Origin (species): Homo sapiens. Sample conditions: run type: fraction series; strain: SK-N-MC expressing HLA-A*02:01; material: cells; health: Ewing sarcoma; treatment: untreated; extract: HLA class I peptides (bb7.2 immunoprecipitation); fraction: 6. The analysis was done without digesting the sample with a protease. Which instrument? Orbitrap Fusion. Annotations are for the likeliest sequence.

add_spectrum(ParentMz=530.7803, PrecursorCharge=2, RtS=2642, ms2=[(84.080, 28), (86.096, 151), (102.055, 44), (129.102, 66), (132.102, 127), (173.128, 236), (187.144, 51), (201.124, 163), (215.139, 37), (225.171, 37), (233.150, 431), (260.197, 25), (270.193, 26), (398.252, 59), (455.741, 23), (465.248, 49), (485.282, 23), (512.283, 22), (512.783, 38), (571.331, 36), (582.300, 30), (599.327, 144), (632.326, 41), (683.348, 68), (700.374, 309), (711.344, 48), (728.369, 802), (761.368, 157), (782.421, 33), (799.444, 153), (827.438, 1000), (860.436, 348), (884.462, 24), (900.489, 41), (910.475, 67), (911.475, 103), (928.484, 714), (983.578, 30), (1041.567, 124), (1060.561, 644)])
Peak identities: Imm-K-NH3 84.080; Imm-L/I 86.096; Imm-E 102.055; y1 132.102; a2 173.128; b2 201.124; y2 260.197; y5 632.326; y6 761.368; y7 860.436
Best hit: SLVEENEKL
Probability correct: 99%
Modifications: none; Elemental formula: C45H77N11O18; Theoretical neutral mass: 1059.5448 Da; Measured neutral mass: 1059.546 Da
Probably mixed in: RLQSNEVTL (2+), giving y2 233.150; b2 270.193; b3 398.252; b4 485.282; b5 599.327; b6 728.369; b7 827.438; b8 928.484